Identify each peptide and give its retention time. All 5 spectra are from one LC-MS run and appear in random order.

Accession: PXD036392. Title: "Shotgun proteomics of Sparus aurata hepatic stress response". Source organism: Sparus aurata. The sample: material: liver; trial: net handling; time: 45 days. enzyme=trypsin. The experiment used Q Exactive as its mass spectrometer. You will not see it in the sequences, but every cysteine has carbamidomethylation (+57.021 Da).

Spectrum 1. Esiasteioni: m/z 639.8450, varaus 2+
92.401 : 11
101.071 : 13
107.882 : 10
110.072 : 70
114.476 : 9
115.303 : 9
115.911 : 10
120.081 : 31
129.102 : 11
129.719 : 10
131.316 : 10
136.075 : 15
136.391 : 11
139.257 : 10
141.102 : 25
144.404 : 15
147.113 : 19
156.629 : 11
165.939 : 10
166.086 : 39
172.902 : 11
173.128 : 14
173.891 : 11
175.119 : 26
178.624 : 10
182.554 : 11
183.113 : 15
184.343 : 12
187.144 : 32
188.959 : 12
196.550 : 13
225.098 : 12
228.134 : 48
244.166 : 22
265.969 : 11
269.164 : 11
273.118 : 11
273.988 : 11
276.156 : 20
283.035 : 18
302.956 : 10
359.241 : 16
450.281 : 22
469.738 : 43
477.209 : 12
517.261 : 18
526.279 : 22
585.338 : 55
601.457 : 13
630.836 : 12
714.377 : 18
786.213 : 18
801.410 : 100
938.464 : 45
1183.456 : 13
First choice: AGVLHSEPEALR (confidence 99%)
Interpreted peaks: 101.071 is a2, 110.072 is imm(H), 175.119 is y1, 225.098 is internal-HS, 228.134 is b3, 359.241 is y3, 469.738 is y8++, 526.279 is y9++, 585.338 is y5, 630.836 is parent-H2O++, 714.377 is y6, 801.410 is y7, 938.464 is y8
Elution time: 33.0 minutes

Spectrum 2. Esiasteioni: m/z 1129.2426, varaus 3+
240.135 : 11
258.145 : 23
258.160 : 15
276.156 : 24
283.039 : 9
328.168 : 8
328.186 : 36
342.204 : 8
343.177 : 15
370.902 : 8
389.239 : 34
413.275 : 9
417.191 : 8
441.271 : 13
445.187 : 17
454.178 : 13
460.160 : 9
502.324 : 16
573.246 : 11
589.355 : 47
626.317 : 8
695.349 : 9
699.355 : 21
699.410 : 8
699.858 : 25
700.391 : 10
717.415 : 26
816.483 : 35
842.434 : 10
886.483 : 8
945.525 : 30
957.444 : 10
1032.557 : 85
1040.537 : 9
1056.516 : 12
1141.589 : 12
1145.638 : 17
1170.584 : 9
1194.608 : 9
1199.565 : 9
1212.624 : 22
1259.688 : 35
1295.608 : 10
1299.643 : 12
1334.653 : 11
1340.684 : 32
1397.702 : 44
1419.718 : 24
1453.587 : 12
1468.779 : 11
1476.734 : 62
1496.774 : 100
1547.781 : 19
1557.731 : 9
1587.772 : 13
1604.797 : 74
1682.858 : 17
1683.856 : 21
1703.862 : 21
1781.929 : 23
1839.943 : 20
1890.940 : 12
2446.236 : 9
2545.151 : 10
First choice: VVELFDVTHTAQGVWVGAGCNLSEVQSLLEK (confidence 99%)
Interpreted peaks: 258.145 is y2-H2O, 276.156 is y2, 328.186 is b3, 342.204 is internal-VEL, 343.177 is internal-GVW, 389.239 is y3, 413.275 is a4, 441.271 is b4, 445.187 is internal-GCNL, 502.324 is y4, 589.355 is y5, 699.355 is b13++, 699.410 is y6-H2O, 699.858 is b13++ isotope, 700.391 is y6-NH3, 717.415 is y6, 816.483 is y7, 945.525 is y8, 1032.557 is y9, 1040.537 is b9, 1141.589 is b10, 1145.638 is y10, 1194.608 is b11-H2O, 1212.624 is b11, 1259.688 is y11, 1340.684 is b12, 1397.702 is b13, 1419.718 is y12, 1468.779 is a14, 1476.734 is y13, 1496.774 is b14, 1547.781 is y14, 1587.772 is y15-NH3, 1604.797 is y15, 1682.858 is b15, 1683.856 is b15 isotope, 1703.862 is y16, 1781.929 is b16
Elution time: 145.4 minutes

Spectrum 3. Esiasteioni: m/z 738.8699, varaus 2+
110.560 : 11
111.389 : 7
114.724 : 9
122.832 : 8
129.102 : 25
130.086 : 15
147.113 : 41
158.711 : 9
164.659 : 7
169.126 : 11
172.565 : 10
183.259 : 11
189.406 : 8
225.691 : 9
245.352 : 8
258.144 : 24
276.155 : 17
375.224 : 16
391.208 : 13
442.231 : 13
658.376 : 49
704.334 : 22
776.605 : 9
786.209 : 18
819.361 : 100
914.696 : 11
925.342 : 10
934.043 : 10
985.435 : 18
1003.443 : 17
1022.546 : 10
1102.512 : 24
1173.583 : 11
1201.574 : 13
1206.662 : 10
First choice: RYAPTDDPSVVEK (confidence 99%)
Interpreted peaks: 129.102 is y1-H2O, 130.086 is y1-NH3, 147.113 is y1, 258.144 is y2-H2O, 276.155 is y2, 375.224 is y3, 391.208 is b3, 658.376 is y6, 704.334 is b6, 819.361 is b7, 985.435 is b9-H2O, 1003.443 is b9, 1102.512 is b10, 1173.583 is a11, 1201.574 is b11
Elution time: 28.1 minutes

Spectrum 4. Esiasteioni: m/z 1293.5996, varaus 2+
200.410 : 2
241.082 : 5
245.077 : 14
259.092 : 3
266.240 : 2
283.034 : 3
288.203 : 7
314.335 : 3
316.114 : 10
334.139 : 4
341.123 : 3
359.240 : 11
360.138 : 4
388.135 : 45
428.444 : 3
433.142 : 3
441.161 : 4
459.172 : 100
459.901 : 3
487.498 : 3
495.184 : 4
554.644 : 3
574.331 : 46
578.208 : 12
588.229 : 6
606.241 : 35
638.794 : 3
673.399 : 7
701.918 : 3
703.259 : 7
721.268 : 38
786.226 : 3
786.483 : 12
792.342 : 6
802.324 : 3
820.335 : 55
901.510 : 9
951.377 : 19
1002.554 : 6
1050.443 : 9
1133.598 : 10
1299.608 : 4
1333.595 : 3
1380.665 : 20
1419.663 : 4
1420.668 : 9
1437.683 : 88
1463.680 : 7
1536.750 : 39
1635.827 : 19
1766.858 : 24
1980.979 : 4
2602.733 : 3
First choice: (ac)-TDEAFDVMVVGSCMTDLVSQALR (confidence 99%)
Interpreted peaks: 241.082 is b2-H2O, 245.077 is internal-DE, 259.092 is b2, 288.203 is y2, 316.114 is internal-DEA, 334.139 is internal-AFD, 359.240 is y3, 360.138 is a3, 388.135 is b3, 441.161 is b4-H2O, 459.172 is b4, 574.331 is y5, 588.229 is b5-H2O, 606.241 is b5, 673.399 is y6, 703.259 is b6-H2O, 721.268 is b6, 786.483 is y7, 792.342 is a7, 802.324 is b7-H2O, 820.335 is b7, 901.510 is y8, 951.377 is b8, 1002.554 is y9, 1050.443 is b9, 1133.598 is y10, 1380.665 is y12, 1419.663 is y13-H2O, 1420.668 is y13-NH3, 1437.683 is y13, 1536.750 is y14, 1635.827 is y15, 1766.858 is y16
Elution time: 158.3 minutes

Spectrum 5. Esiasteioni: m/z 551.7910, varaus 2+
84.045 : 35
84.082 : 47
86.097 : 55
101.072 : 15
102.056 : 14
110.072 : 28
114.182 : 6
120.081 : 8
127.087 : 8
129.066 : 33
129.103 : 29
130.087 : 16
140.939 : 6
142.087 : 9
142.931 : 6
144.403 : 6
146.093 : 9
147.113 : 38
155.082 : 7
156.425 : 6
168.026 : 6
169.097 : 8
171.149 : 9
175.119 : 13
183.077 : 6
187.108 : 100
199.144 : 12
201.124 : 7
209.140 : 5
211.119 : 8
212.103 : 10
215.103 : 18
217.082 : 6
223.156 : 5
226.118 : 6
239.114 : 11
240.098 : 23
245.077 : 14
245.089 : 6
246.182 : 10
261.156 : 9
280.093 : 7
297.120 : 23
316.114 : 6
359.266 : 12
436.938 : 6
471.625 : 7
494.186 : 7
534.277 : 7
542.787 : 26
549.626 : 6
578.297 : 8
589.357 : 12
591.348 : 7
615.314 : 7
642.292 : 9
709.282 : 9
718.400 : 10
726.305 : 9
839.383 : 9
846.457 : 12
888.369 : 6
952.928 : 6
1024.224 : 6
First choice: QQGAETELVK (confidence 99%)
Interpreted peaks: 84.045 is imm(E-H2O), 84.082 is imm(K-NH3), 86.097 is imm(L/I), 101.072 is a1, 102.056 is imm(E), 129.103 is y1-H2O, 130.087 is y1-NH3, 147.113 is y1, 239.114 is b2-H2O, 240.098 is b2-NH3, 246.182 is y2, 297.120 is b3-NH3, 359.266 is y3, 542.787 is parent-H2O++, 589.357 is y5, 718.400 is y6, 726.305 is b7-H2O, 846.457 is y8
Elution time: 26.0 minutes